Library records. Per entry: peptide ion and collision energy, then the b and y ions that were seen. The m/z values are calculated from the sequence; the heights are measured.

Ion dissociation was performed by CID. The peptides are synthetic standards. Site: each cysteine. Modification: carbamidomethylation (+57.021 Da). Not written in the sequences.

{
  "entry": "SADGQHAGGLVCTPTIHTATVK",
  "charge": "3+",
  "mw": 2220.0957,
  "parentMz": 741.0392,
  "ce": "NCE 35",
  "productMz": [1254.553, 1228.635, 1153.505, 1068.605, 1038.002, 993.475, 967.557, 937.944, 902.426, 894.406, 881.967, 870.504, 851.902, 813.438, 783.372, 777.919, 769.457, 726.830, 724.301, 720.898, 676.307, 667.279, 664.356, 656.373, 627.780, 614.821, 596.242, 577.256, 534.806, 519.314, 497.241, 484.282, 459.183, 435.756, 418.266, 385.232, 347.229, 331.125, 328.690, 260.160],
  "int": [4, 10, 2, 16, 6, 13, 100, 4, 3, 9, 13, 7, 4, 12, 2, 14, 8, 8, 11, 6, 2, 4, 7, 14, 4, 17, 3, 5, 12, 7, 7, 37, 1, 2, 3, 2, 1, 1, 1, 1],
  "label": ["b13", "y11", "b12", "y10", "b21^2+", "b11", "y9", "b19^2+", "b18^2+", "b10", "y17^2+", "y8", "b17^2+", "y16^2+", "b16^2+", "y15^2+", "y7", "b15^2+", "b8", "y13^2+", "b14^2+", "b7", "y12^2+", "y6", "b13^2+", "y11^2+", "b6", "b12^2+", "y10^2+", "y5", "b11^2+", "y9^2+", "b5", "y8^2+", "y4", "y7^2+", "y3", "b4", "y6^2+", "y5^2+"]
}

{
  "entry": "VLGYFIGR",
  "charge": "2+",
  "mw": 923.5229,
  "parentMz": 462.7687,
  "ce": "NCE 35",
  "productMz": [825.462, 750.419, 712.378, 693.397, 655.356, 580.313, 492.293, 433.245, 413.235, 345.224, 328.182, 270.181, 232.140, 213.160, 175.119],
  "int": [4, 2, 100, 3, 5, 4, 21, 10, 3, 5, 2, 4, 4, 29, 4],
  "label": ["y7", "b7", "y6", "b6", "y5", "b5", "y4", "b4", "y7^2+", "y3", "y5^2+", "b3", "y2", "b2", "y1"]
}

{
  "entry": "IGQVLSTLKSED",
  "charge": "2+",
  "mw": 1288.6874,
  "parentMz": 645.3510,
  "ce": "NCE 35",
  "productMz": [1176.611, 1156.657, 1119.589, 1027.615, 991.531, 940.583, 892.462, 812.488, 779.378, 699.404, 692.346, 598.356, 591.298, 588.809, 578.832, 560.298, 514.311, 511.324, 496.269, 478.214, 470.795, 398.240, 350.119, 299.171, 263.087],
  "int": [5, 5, 2, 13, 23, 22, 69, 22, 100, 7, 30, 9, 24, 6, 55, 14, 6, 37, 2, 38, 2, 26, 10, 22, 2],
  "label": ["y11", "b11", "y10", "b10", "y9", "b9", "y8", "b8", "y7", "b7", "y6", "b6", "y5", "y11^2+", "b11^2+", "y10^2+", "b10^2+", "b5", "y9^2+", "y4", "b9^2+", "b4", "y3", "b3", "y2"]
}

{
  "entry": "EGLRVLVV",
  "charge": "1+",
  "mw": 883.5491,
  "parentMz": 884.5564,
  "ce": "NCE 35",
  "productMz": [767.477, 755.514, 698.492, 668.409, 585.408, 555.325, 456.257],
  "int": [52, 100, 2, 12, 3, 5, 14],
  "label": ["b7", "y7", "y6", "b6", "y5", "b5", "b4"]
}